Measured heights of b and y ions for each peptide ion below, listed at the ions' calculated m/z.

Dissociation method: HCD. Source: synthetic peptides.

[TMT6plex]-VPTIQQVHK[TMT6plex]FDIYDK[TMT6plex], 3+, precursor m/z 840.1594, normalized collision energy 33
329.2386	100	b1
376.2757	65	y1
491.3027	6	y2
654.3660	12	y3
693.9053	12	y7^2
745.4664	12	b9^2
762.4348	18	y8^2
767.4501	24	y4
811.9689	29	y9^2
875.9982	12	y10^2
876.5141	29	b11^2
882.4770	12	y5
896.5403	6	b6
995.6087	6	b7
1029.5454	18	y6
1072.1012	18	b14^2
1095.6198	88	y14^2

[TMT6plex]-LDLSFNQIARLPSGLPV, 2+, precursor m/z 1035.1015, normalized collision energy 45
215.1390	46	y2
343.2543	23	b1
458.2812	100	b2
569.3293	2	y6
571.3653	21	b3
658.3973	29	b4
694.3984	4	b10^2
805.4657	15	b5
806.4645	4	y15^2
838.5145	2	y8
871.4935	1	b14^2
909.5516	4	y9
919.5087	15	b6
1022.6357	3	y10
1047.5673	15	b7
1150.6942	1	y11
1160.6512	4	b8
1231.6884	3	b9
1264.7372	3	y12
1411.8057	1	y13
1498.8376	2	y14
1611.9218	3	y15

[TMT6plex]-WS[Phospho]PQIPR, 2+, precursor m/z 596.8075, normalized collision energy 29
175.1190	6	y1
272.1717	46	y2
385.2558	9	y3
416.2495	8	b1
583.2479	19	b2
610.3671	100	y5
808.3592	5	b4
921.4433	13	b5

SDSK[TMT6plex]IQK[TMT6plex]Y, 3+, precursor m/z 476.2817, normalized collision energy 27
182.0812	12	y1
203.0663	23	b2
290.0983	6	b3
324.1817	18	b4^2
334.2025	4	y3^2
380.7238	10	b5^2
390.7445	6	y4^2
444.7531	5	b6^2
539.3391	99	y2
569.3734	18	y5^2
612.8895	28	y6^2
623.3820	14	b7^2
647.3562	81	b4
667.3976	100	y3
760.4402	18	b5
780.4817	22	y4

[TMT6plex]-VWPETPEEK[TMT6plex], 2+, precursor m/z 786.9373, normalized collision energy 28
329.2386	96	b1
376.2757	19	y1
505.3183	13	y2
515.3179	100	b2
529.7820	6	y7^2
612.3707	2	b3
622.8217	28	y8^2
634.3609	1	y3
731.4137	36	y4
741.4133	15	b4
832.4614	16	y5
842.4610	16	b5
961.5040	5	y6
1058.5568	77	y7
1068.5563	5	b7
1197.5989	5	b8
1244.6360	35	y8

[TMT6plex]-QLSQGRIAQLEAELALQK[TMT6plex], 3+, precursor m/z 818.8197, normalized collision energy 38
358.2288	35	b1
376.2757	100	y1
450.2667	18	b6^2
471.3128	18	b2
504.3343	59	y2
542.3273	6	b8^2
558.3448	12	b3
606.3565	18	b9^2
617.4184	53	y3
662.8986	18	b10^2
686.4034	18	b4
688.4555	47	y4
727.4199	53	b11^2
762.9384	29	b12^2
801.5396	18	y5
827.4597	82	b13^2
884.0018	53	b14^2
885.0278	18	y14^2
919.5203	41	b15^2
930.5822	12	y6
976.0623	18	b16^2
992.5731	18	y16^2
1001.6193	18	y7
1012.6101	6	b7
1040.0917	18	b17^2
1049.1151	24	y17^2
1130.6619	6	y8

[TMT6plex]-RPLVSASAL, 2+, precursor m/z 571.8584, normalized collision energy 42
132.1019	96	y1
203.1390	63	y2
290.1711	3	y3
348.2419	20	b4^2
386.2713	44	b1
391.7579	90	b5^2
427.2765	73	b6^2
470.7925	100	b7^2
506.3111	18	b8^2
596.4081	7	b3
695.4766	6	b4
757.4454	2	y8
782.5086	13	b5
853.5457	10	b6
940.5778	14	b7
1011.6149	3	b8

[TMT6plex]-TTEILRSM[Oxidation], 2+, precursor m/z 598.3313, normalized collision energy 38
166.0532	15	y1
253.0853	38	y2
331.2179	28	b1
432.2656	10	b2
472.2923	97	b6^2
515.8083	35	b7^2
561.3082	92	b3
635.3545	10	y5
674.3922	100	b4
764.3971	7	y6
787.4763	63	b5
865.4448	15	y7

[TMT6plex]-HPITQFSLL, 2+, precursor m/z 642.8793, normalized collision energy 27
132.1019	2	y1
245.1860	24	y2
332.2180	4	y3
339.7104	2	b4^2
367.2291	27	b1
403.7397	49	b5^2
464.2819	4	b2
477.2740	62	b6^2
479.2864	7	y4
520.7900	100	b7^2
577.3660	36	b3
607.3450	2	y5
678.4136	16	b4
708.3926	2	y6
806.4722	20	b5
918.5295	4	y8
953.5406	13	b6
1040.5726	16	b7
1153.6567	2	b8

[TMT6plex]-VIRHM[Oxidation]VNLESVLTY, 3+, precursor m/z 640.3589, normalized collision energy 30
182.0812	43	y1
283.1288	56	y2
329.2386	3	b1
396.2129	2	y3
491.2969	2	b6^2
548.3184	9	b7^2
604.8604	13	b8^2
669.3817	37	b9^2
712.8977	100	b10^2
762.4319	88	b11^2
818.9739	28	b12^2
869.4978	3	b13^2
882.5181	2	b5